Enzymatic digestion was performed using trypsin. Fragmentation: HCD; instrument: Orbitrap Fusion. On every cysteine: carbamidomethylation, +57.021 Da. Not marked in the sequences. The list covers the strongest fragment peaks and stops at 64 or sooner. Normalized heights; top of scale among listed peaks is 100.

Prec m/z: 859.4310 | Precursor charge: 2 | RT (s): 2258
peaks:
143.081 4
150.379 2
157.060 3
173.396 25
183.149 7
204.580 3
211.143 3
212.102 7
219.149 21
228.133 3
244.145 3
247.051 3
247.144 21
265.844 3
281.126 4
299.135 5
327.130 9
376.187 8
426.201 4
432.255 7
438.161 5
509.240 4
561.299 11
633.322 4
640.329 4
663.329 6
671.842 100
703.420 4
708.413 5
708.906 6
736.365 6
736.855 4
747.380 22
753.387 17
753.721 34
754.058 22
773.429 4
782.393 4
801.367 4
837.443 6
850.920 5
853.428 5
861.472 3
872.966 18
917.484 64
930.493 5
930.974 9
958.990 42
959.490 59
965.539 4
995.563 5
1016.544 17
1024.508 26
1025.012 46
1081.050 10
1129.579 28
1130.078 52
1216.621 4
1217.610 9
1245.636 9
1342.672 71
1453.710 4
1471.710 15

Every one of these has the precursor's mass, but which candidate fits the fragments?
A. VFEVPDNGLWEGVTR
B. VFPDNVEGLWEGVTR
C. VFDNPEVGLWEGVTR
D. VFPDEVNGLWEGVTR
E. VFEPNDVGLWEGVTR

E

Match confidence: high, 99%
Fragment ions: 212.102: PN internal | 219.149: a2 | 247.144: b2 | 327.130: PND internal | 376.187: b3 | 426.201: PNDV internal | 432.255: y4 | 561.299: y5 | 663.329: y12-17^2+ | 671.842: y12^2+ | 736.365: y13^2+ | 747.380: y6 | 801.367: b7 | 850.920: parent-17^2+ | 917.484: y8 | 1016.544: y9 | 1245.636: y11 | 1342.672: y12 | 1453.710: y13-18 | 1471.710: y13